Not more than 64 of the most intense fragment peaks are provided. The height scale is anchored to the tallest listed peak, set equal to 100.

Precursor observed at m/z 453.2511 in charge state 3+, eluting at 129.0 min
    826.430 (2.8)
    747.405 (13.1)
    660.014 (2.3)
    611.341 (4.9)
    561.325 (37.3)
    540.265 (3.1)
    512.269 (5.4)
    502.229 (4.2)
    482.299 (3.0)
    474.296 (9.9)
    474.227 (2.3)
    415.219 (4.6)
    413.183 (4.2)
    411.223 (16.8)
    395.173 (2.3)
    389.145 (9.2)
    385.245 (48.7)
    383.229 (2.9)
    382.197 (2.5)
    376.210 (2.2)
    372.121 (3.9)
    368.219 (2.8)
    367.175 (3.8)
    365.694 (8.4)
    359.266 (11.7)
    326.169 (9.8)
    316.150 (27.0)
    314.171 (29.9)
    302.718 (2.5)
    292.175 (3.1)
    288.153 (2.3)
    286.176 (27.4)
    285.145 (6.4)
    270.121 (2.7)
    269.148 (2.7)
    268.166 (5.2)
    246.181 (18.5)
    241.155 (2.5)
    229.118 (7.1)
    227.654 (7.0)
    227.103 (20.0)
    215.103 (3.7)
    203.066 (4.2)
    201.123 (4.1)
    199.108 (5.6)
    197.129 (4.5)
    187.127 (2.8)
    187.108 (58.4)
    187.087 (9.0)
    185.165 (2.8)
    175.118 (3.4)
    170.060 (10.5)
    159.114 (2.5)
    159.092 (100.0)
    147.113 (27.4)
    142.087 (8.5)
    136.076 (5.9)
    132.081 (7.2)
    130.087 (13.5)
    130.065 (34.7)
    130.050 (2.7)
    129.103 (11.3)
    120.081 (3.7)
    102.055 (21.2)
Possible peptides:
  VK[Carboxymethyl]VPEWSDLVK 70%
Interpreted peaks: Imm-E = 102.06, y1-18 = 129.10, y1-17 = 130.09, y1 = 147.11, Imm-W = 159.09, internal VP = 197.13, internal PE-28 = 199.11, internal DL-28 = 201.12, internal SD = 203.07, internal PE = 227.10, internal DL = 229.12, y2 = 246.18, b2-18 = 268.17, b2-17 = 269.15, b2 = 286.18, internal SDL = 316.15, internal VPE = 326.17, y3 = 359.27, y6-17^2+ = 365.69, b3-17 = 368.22, internal K[Carboxymethyl]VP = 383.23, b3 = 385.25, internal WSD = 389.15, internal PEW-18 = 395.17, internal PEW = 413.18, internal SDLV = 415.22, y4 = 474.30, b4 = 482.30, internal WSDL = 502.23, internal K[Carboxymethyl]VPE = 512.27, y5 = 561.33, b5 = 611.34, y6 = 747.41

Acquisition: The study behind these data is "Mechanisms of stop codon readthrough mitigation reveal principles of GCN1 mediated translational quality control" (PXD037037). Species listed for the study: Caenorhabditis elegans and Homo sapiens. Cleaved with trypsin. Precursors were fragmented using HCD; instrument: Q Exactive HF.